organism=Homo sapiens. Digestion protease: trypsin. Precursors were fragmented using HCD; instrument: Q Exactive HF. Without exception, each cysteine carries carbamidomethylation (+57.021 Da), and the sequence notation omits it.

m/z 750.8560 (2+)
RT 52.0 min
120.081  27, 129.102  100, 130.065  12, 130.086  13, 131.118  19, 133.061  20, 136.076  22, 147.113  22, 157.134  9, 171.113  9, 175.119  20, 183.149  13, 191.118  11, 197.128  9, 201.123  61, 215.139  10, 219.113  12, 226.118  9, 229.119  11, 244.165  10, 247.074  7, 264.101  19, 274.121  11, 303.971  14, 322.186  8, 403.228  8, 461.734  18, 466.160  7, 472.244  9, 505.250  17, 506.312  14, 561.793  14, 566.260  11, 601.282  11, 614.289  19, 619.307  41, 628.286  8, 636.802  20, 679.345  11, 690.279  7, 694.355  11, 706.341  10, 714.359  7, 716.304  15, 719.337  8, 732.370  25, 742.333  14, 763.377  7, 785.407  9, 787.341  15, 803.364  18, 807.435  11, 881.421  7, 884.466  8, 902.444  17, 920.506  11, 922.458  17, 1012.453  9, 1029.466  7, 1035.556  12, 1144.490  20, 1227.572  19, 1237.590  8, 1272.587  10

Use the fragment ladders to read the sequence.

Since the precursor at m/z 750.8560 has charge 2+, its neutral mass is 1499.697 Da.

Starting from water plus a proton (19.018), the y series reads from the C-terminus:
y1 133.061: +114.043 = N
y2 264.101: +131.040 = M
y4 466.160: +202.059 = tentatively A + M, or D + S, order unknown
y6 716.304: +250.144 = tentatively H + L/I, order unknown
y7 787.341: +71.037 = A
y9 1029.466: +242.125 = tentatively E + L/I, or K + N, order unknown
y10 1144.490: +115.024 = D
y11 1272.587: +128.097 = K
What remains between the final y ion and the whole peptide (MH+)? 228.12 = tentatively D + L/I, or E + V, order unknown

Stepping through the b ions from the N-terminus, beginning from a proton (1.007):
b2 229.119: +228.112 = tentatively D + L/I, or E + V, or M + P, order unknown
b4 472.244: +243.125 = tentatively D + K, or R + S, order unknown
b5 601.282: +129.038 = E
b6 714.359: +113.077 = L/I
b7 785.407: +71.048 = A
b8 922.458: +137.051 = H
b9 1035.556: +113.098 = L/I

The steps fix [gap 228.112]KDELAHL[gap 202.059]MN, where a mass stands for residues that they leave open. Mass does not tell L from I, so L stands for either.

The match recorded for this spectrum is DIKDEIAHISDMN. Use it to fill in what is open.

228.112 = DI (calculated 228.111)
202.059 = SD (calculated 202.059)
Whole peptide: calculated 1499.693 Da, measured 1499.697.

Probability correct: 0.99
Interpreted peaks: 201.123 (a2); 619.307 (b11²⁺); 636.802 (y11²⁺); 133.061 (y1); 1144.490 (y10); 264.101 (y2); 461.734 (b8²⁺); 922.458 (b8); 716.304 (y6); 787.341 (y7); 742.333 (parent-NH3²⁺); 561.793 (b10²⁺); 1035.556 (b9); 229.119 (b2); 601.282 (b5); 1272.587 (y11); 785.407 (b7); 472.244 (b4); 322.186 (int IAH); 628.286 (y11-NH3²⁺); 247.074 (y2-NH3); 466.160 (y4); 1029.466 (y9); 714.359 (b6)